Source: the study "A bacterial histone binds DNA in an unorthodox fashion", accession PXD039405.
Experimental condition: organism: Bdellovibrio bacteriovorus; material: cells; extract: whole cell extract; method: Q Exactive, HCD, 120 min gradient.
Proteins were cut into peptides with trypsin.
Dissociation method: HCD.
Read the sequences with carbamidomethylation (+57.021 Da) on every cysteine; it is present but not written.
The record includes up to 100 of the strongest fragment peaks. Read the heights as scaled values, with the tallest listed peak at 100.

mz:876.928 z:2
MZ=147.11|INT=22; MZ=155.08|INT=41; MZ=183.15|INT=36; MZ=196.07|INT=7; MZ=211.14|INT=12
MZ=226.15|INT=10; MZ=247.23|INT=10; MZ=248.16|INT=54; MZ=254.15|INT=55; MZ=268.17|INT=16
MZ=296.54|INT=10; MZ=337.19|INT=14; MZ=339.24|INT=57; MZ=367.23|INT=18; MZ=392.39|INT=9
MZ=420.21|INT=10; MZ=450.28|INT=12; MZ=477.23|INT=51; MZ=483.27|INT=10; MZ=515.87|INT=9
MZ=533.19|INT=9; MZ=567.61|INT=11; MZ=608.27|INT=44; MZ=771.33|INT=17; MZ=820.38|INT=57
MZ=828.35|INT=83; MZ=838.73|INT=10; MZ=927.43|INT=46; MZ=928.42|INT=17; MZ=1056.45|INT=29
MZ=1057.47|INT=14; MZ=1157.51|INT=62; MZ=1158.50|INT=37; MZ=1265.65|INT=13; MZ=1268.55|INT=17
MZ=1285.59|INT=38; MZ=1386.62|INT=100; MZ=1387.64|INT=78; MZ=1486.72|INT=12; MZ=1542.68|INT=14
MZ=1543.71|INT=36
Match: LPGVTQTEVGYMGGDTK
Estimated probability: 99%
Chemical formula: C75H121N19O27S | Monoisotopic mass: 1751.8400 Da | Share of listed intensity explained: 73% | Backbone bonds with an ion: 15 of 16 | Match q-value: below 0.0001 | Protein match: Peptide methionine sulfoxide reductase MsrA (msrA, Q6MP12) | Order not fixed by the main ion series: G14-D15
Fragment assignments:
147.11 y1
155.08 int(PG)
183.15 a2
211.14 b2
248.16 y2
254.15 int(PGV)
268.17 b3
339.24 a4
367.23 b4
420.21 y4
450.28 b5-H2O
477.23 y5
608.27 y6
771.33 y7
820.38 y16^2
828.35 y8
927.43 y9
1056.45 y10
1157.51 y11
1268.55 y12-NH3
1285.59 y12
1386.62 y13